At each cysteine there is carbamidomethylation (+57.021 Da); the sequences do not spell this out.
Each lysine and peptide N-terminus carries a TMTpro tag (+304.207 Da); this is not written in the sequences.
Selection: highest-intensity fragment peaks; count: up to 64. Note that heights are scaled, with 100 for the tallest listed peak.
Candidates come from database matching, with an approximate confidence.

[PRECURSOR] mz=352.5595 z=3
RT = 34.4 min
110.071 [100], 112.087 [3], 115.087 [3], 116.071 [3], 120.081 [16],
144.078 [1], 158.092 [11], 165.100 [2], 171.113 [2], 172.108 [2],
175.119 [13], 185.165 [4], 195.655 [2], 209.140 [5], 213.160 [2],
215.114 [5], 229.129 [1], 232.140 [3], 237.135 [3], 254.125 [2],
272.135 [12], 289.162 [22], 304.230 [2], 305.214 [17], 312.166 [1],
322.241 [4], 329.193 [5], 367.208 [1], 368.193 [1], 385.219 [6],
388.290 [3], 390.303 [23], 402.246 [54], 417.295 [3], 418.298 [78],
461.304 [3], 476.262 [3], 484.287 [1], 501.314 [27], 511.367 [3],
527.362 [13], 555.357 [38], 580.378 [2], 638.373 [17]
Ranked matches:
- LHVLGGR (confidence 50%)
- IHVLGGR (confidence 50%)
Ions assigned for the leading candidate:
  110.071 H immonium
  418.298 b1
  402.246 y4
  555.357 b2
  501.314 y5
  390.303 a1
  289.162 y3
  305.214 intact tag
  638.373 y6
  527.362 a2
  175.119 y1
  272.135 y3-NH3
  158.092 y1-NH3
  385.219 y4-NH3
  215.114 y2-NH3
  209.140 internal-HV-CO
  185.165 internal-VL-CO
  237.135 internal-HV
  112.087 R-NH3 immonium
  232.140 y2
  171.113 internal-LG
  213.160 internal-VL
  484.287 y5-NH3

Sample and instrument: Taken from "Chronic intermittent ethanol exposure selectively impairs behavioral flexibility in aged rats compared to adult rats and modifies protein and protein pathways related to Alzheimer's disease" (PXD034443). Derived from Rattus norvegicus. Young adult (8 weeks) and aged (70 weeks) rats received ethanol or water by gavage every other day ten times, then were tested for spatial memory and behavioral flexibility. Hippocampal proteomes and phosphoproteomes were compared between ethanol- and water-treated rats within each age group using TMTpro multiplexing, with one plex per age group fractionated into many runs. Recorded for this sample: material: hippocampus; time: aged (70 weeks old at start); tmt mix: ethanol gavage and water gavage rats; fraction: 14. Proteins were proteolysed with trypsin. MS/MS acquired on Q Exactive HF.